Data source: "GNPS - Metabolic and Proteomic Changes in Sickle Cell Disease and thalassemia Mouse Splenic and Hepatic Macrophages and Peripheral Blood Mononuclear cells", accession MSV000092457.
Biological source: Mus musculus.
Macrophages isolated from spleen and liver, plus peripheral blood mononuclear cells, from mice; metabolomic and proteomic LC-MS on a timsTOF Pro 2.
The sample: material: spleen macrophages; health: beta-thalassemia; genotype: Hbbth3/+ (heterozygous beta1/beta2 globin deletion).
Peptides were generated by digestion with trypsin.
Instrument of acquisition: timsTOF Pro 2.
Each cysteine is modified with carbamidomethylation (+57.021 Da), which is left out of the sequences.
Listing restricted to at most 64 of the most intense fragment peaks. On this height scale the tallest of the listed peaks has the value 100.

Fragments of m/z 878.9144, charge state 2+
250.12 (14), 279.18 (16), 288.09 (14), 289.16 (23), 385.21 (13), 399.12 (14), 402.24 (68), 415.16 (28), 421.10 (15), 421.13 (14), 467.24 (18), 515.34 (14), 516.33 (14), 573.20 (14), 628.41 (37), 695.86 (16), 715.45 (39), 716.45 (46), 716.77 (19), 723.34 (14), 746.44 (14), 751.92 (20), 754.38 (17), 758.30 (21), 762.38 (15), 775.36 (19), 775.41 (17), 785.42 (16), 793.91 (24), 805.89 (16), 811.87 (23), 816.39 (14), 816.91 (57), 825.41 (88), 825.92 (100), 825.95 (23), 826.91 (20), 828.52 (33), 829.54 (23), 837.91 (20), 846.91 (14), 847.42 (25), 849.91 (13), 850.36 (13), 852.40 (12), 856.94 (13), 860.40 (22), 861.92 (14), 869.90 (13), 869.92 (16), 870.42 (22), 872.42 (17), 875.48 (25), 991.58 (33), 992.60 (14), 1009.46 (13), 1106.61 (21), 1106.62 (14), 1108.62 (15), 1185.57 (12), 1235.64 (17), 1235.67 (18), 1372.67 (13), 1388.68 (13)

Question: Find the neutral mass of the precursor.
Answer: The neutral mass is 1755.814 Da, from (m/z − 1.00728) × 2.

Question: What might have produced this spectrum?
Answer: M[Oxidation]P[Oxidation]CTEDYLSLILNR (fairly high, 90%)

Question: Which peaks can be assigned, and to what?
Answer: 289.16 -> y2, 402.24 -> y3, 515.34 -> y4, 628.41 -> y5, 715.45 -> y6, 828.52 -> y7, 991.58 -> y8, 1106.62 -> y9, 1235.67 -> y10, 421.13 -> b3, 385.21 -> y3-NH3, 869.90 -> parent-H2O++, 870.42 -> parent-NH3++

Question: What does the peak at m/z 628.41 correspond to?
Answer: The peak at m/z 628.41 comes from y5, that is, the last 5 residues (LILNR), charge 1+.

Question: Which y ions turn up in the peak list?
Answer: y2, y3, y4, y5, y6, y7, y8, y9 and y10.

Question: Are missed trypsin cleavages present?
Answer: Missed sites: 0.